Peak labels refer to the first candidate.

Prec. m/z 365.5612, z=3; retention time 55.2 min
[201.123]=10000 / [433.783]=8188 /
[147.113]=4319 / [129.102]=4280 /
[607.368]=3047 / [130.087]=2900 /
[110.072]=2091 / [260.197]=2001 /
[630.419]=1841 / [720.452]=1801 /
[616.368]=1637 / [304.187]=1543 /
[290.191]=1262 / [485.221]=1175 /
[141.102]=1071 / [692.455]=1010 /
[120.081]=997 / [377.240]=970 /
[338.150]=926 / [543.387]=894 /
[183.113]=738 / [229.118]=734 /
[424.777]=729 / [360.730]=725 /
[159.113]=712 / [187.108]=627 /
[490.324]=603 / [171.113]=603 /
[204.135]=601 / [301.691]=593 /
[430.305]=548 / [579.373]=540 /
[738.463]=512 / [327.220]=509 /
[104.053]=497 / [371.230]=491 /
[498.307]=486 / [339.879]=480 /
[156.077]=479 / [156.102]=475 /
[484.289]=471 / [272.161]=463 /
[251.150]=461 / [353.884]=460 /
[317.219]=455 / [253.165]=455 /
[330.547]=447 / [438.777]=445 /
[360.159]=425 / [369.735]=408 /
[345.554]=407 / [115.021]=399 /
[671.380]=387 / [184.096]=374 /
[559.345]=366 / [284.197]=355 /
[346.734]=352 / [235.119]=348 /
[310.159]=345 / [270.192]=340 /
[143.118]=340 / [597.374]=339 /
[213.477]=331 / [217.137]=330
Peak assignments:
mz,ion
147.113,y1 +K
260.197,y2 +L
484.289,y4 +SH
597.374,y5 +L
377.240,y6++ +R
433.783,y7++ +L
490.324,y8++ +L
327.220,y8+++
229.118,b2 +DL
498.307,b4 +LR
129.102,y1-H2O
130.087,y1-NH3
424.777,y7-H2O++
201.123,a2
251.150,internal HL
270.192,internal LR
110.072,imm H
Match: DLLRLSHLK
Estimated confidence: almost certain, 99%
PTMs: none
Chemical formula: C49H87N15O13
Monoisotopic mass: 1093.6608 Da
Precursor mass error: +0.9 ppm
Bond coverage: 7 of 8
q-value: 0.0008
Measured neutral mass: 1093.662 Da
Order not shown by the fragments: S6-H7

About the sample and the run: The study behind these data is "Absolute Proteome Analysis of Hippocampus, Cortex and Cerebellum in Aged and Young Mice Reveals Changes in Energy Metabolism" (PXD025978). Sampled organism(s): Mus musculus. Experimental condition: strain: C57BL/10J; extract: SDS lysate, MED FASP LysC and trypsin digest. Protease used: trypsin. MS instrument: Q Exactive HF | fragmentation: HCD.